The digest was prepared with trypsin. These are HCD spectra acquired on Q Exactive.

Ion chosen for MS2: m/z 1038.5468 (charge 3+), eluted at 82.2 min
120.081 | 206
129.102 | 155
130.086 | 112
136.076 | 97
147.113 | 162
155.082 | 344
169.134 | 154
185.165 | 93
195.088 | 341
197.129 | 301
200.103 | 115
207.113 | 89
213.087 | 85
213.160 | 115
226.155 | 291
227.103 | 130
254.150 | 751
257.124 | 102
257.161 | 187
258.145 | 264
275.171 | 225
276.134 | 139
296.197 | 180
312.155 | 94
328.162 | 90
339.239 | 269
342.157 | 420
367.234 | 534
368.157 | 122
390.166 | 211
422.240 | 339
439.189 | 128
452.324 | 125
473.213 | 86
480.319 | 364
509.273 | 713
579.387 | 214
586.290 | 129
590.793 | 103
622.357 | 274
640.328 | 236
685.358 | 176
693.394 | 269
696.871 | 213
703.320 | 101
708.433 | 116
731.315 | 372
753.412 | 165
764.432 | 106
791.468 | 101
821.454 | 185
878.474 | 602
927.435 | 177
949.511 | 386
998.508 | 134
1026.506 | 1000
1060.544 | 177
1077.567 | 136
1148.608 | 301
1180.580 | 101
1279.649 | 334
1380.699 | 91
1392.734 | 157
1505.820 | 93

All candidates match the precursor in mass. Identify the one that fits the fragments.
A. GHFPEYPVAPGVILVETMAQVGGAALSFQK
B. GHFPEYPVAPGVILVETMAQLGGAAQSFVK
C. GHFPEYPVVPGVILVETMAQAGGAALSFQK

C fits best.

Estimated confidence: confident
Assignments: 120.081 [imm F], 129.102 [y1-H2O+], 130.086 [y1-NH3+], 136.076 [imm Y], 147.113 [y1+], 155.082 [int(PG)], 169.134 [int(PV-CO)], 185.165 [int(VI-CO)], 195.088 [b2+], 197.129 [int(PV)], 200.103 [int(AQ)], 213.160 [int(VI)], 227.103 [int(PE)], 254.150 [int(VPG)], 257.124 [int(QAG)], 257.161 [y2-H2O+], 258.145 [y2-NH3+], 275.171 [y2+], 276.134 [int(FQ)], 296.197 [int(PVV)], 328.162 [int(AQAG)], 342.157 [b3+], 367.234 [int(PGVI)], 390.166 [int(PEY)], 422.240 [y3+], 480.319 [int(PGVIL)], 509.273 [y4+], 579.387 [int(PGVILV)], 586.290 [int(PEYPV)], 590.793 [b11++], 622.357 [y5+], 640.328 [b12++], 685.358 [int(PEYPVV)], 693.394 [y6+], 696.871 [b13++], 703.320 [a6+], 731.315 [b6+], 753.412 [b14++], 764.432 [y7+], 821.454 [y8+], 878.474 [y9+], 927.435 [b8+], 949.511 [y10+], 998.508 [a9+], 1026.506 [b9+], 1060.544 [y11-NH3+], 1077.567 [y11+], 1148.608 [y12+], 1180.580 [b11+], 1279.649 [b12+], 1380.699 [y14+], 1392.734 [b13+], 1505.820 [b14+]